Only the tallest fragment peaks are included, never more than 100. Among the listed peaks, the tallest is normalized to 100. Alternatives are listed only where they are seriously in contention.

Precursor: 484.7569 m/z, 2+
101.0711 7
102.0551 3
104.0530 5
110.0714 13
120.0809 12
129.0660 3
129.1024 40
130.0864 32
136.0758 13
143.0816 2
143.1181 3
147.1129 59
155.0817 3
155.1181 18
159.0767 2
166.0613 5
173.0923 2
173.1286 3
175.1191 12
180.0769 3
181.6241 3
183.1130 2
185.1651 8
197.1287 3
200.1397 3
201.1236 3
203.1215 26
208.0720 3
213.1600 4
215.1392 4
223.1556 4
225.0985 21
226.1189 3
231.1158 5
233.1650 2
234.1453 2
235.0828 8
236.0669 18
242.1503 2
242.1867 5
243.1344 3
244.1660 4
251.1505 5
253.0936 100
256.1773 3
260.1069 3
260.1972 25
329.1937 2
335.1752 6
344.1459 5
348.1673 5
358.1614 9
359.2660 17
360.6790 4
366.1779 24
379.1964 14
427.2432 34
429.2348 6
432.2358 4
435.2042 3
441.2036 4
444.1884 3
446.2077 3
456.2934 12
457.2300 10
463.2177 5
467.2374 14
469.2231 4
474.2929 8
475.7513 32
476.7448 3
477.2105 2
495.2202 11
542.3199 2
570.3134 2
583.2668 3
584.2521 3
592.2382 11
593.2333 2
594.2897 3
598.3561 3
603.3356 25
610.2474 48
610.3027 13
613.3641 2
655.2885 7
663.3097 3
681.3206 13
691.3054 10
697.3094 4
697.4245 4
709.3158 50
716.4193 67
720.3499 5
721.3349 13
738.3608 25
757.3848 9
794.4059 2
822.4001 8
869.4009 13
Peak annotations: y1 +K (147.1129), y2 +L (260.1972), y3 +V (359.2660), y4 +D (474.2929), y5 +E (603.3356), y6 +L (716.4193), y7++ +H (427.2432), b2 +DH (253.0936), b3 +L (366.1779), b4 +E (495.2202), b5 +D (610.2474), b6 +V (709.3158), b7 +L (822.4001), y1-H2O (129.1024), y1-NH3 (130.0864), y2-H2O (242.1867), b2-H2O (235.0828), b3-H2O (348.1673), b4-H2O (477.2105), b5-H2O (592.2382), b6-H2O (691.3054), a2 (225.0985), a6 (681.3206), a7 (794.4059), prec-H2O++ (475.7513), internal VL-CO (185.1651), internal VL (213.1600), internal LE-CO (215.1392), internal HL-CO (223.1556), internal LE (243.1344), internal HL (251.1505), internal EDV (344.1459), internal LED (358.1614), internal LEDV (457.2300), imm(E) (102.0551), imm(H) (110.0714)
Candidate: DHLEDVLK (0.99)
Chemical formula: C42H69N11O15
Calculated mass: 967.4975 Da
Bond coverage: 7 of 7
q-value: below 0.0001
Observed mass: 967.499 Da
Order taken from the database: none
Probable second peptide in the scan: VMQFQGMK (2+, m/z 484.74): b2 (231.1158), y3 (335.1752), y5 (610.3027), y6 (738.3608), y7 (869.4009)

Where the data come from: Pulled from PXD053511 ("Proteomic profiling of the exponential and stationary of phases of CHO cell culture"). The sample analysed here came from Cricetulus griseus. Sample conditions: strain: CHO-K1GS (non-antibody producing); material: cell pellet; medium: CD FortiCHO with 4 mM L-glutamine; treatment: cycloheximide before harvest; dose: 100 µg/ml for 5 min; time: 96 h (exponential phase). Digest: trypsin. Data were collected with HCD fragmentation on Orbitrap Eclipse.